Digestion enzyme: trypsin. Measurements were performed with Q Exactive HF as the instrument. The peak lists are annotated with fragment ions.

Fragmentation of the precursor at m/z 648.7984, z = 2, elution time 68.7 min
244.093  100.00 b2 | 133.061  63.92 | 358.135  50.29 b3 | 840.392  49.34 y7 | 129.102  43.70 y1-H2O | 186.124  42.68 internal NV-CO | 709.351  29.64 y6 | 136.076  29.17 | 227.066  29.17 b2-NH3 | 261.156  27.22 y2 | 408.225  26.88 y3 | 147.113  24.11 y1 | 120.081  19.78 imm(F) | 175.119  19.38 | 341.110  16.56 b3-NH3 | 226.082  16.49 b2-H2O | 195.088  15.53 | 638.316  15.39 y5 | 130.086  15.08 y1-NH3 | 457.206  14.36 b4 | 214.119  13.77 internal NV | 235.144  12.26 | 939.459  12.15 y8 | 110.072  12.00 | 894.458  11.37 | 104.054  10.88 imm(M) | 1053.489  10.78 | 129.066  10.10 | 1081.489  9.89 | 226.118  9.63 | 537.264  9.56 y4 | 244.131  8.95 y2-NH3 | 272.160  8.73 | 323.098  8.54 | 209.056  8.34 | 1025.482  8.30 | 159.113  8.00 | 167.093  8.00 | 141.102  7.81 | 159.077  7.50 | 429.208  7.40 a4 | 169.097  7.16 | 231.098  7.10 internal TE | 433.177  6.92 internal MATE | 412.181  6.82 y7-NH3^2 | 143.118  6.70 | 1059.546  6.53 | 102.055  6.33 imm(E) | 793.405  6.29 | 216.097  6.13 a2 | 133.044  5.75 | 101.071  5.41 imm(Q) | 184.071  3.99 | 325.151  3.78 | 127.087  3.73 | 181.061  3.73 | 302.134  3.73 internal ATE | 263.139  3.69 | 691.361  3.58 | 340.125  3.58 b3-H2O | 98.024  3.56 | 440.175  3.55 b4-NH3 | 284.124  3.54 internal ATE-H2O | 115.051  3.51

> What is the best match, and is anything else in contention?
DQNVMATEFNK
Reliability: 99%
Alternatives: none

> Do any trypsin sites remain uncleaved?
Zero missed sites.